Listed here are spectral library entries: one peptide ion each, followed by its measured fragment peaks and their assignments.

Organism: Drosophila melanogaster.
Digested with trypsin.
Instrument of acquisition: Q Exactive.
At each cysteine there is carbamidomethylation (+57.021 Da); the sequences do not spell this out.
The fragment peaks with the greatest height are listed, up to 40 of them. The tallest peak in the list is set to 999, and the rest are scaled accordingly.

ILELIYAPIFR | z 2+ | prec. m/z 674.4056
(110.0715;79)
(120.0810;613) [Imm-F]
(127.0869;57)
(129.1025;149)
(136.0760;236) [Imm-Y]
(147.1127;119)
(155.0825;94)
(157.1335;143)
(169.1333;277)
(175.1195;161) [y1]
(185.1279;90)
(197.1291;156)
(199.1804;335) [a2]
(227.1752;354) [b2]
(243.1335;183) [LE internal]
(276.1019;66)
(284.1959;50)
(310.1764;144)
(356.2168;288) [b3]
(364.1839;83)
(469.3035;68) [b4]
(532.3229;266) [y4]
(572.3049;71)
(586.3071;93)
(603.2733;60)
(603.3625;317) [y5]
(766.4241;999) [y6]
(772.4218;280)
(802.4518;97)
(812.9153;75)
(873.4886;216)
(879.5036;386) [y7]
(885.5094;352)
(893.9424;75)
(984.5510;77)
(992.5845;294) [y8]
(1001.5587;106)
(1029.5504;77)
(1072.5928;139)
(1121.6270;255) [y9]
Match probability: 99%

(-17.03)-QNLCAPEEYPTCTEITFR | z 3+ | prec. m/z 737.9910
(104.0536;47)
(120.0810;114) [Imm-F]
(129.1024;47)
(133.0434;128) [Imm-C(cam)]
(136.0759;210) [Imm-Y]
(175.1191;84) [y1]
(183.1131;67)
(199.1074;140) [PT internal]
(213.1604;44)
(227.1024;184) [PE internal]
(279.1337;196)
(311.1715;169) [a3]
(339.1656;244) [b3]
(356.1470;371) [PEE internal]
(356.1920;75)
(391.1637;47)
(408.1873;335)
(423.2346;73) [y3]
(427.1816;53) [APEE internal]
(445.2116;63)
(479.2224;156)
(491.2138;140) [EYPT internal]
(499.1957;85) [b4]
(519.2097;170) [PEEY internal]
(536.3203;85) [y4]
(653.3079;46)
(665.3612;85) [y5]
(751.3711;47)
(752.3636;46)
(766.4139;153) [y6]
(842.4015;101)
(878.4305;54)
(882.4095;101)
(926.4328;161) [y7]
(1012.4999;50)
(1027.4867;169) [y8]
(1106.5271;193) [y9-H2O]
(1124.5392;999) [y9]
(1287.6025;71) [y10]
(1624.7207;127) [y13-H2O]
Match probability: 99%

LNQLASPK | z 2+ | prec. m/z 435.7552
(101.0693;203) [Imm-Q]
(102.0552;148)
(110.0714;259)
(120.0809;140)
(129.1022;443) [y1-H2O]
(130.0866;224) [y1-NH3]
(136.0753;270)
(147.1126;330) [y1]
(157.1333;252)
(175.1192;388)
(183.1125;999)
(185.1279;119)
(188.1032;105)
(200.1385;125) [a2]
(201.1231;363)
(211.1074;295) [b2-NH3]
(216.0980;172)
(228.1335;193) [b2]
(244.1650;435) [y2]
(331.1953;212) [y3]
(337.8444;150)
(355.7123;268)
(374.2507;165)
(402.2332;163) [y4]
(430.2333;219)
(502.3090;255)
(515.3186;130) [y5]
(529.2683;144)
(573.3579;105)
(631.3518;469)
(644.3782;280)
(669.2470;255)
(724.3640;145)
(744.4319;619)
(757.4137;126) [y7]
(758.2992;224)
(758.4193;385)
(859.4550;229)
(960.5056;290)
(1031.6310;243)
Match probability: 99%